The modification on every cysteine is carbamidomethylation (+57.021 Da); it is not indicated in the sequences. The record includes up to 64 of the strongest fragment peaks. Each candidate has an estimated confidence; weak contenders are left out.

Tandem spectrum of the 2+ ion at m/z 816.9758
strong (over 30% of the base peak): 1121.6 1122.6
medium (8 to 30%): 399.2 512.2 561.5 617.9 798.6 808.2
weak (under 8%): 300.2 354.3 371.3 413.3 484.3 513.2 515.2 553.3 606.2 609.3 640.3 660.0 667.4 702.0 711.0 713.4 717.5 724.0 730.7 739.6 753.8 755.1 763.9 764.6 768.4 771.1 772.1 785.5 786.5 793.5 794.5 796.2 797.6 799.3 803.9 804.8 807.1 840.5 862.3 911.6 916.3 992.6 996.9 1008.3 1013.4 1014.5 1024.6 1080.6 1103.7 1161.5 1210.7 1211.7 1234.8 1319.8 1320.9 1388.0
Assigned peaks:
- 553.3: y(5)
- 640.3: y(6)
- 840.5: y(8)
- 911.6: y(9)
- 1024.6: y(10)
- 1121.6: y(11)
- 561.5: y(11) 2+
- 1234.8: y(12)
- 617.9: y(12) 2+
- 667.4: y(13) 2+
- 724.0: y(14) 2+
- 300.2: b(3)
- 399.2: b(4)
- 512.2: b(5)
- 609.3: b(6)
- 793.5: b(8)
- 1080.6: b(11)
- 1103.7: y(11)-H2O
- 371.3: a(4)
- 484.3: a(5)
- 808.2: precursor-H2O 2+
- 513.2: b(5) 13C
- 794.5: b(8) 13C
- 1122.6: y(11) 13C
Sequence: ADIVIPIATVSGLHAR (0.99)
Mods: none
Molecular formula: C73H125N21O21
Calculated monoisotopic mass: 1631.9359 Da
Mass error: +0.7 ppm
Intensity explained: 70%
Cleavages seen: 9 of 15
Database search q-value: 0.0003
Protein: FHA domain-containing protein (KP509_08G030800, A0A8T2UCX7)
Taxon: Ceratopteris richardii

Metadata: This one is from Ceratopteris richardii. The sample: run type: fraction series; material: frond extract; extract: native extract, size exclusion chromatography. Protein cleavage by trypsin. Mass spectrometer: Orbitrap Fusion. Low-resolution MS/MS; allow 0.5 m/z on fragment masses.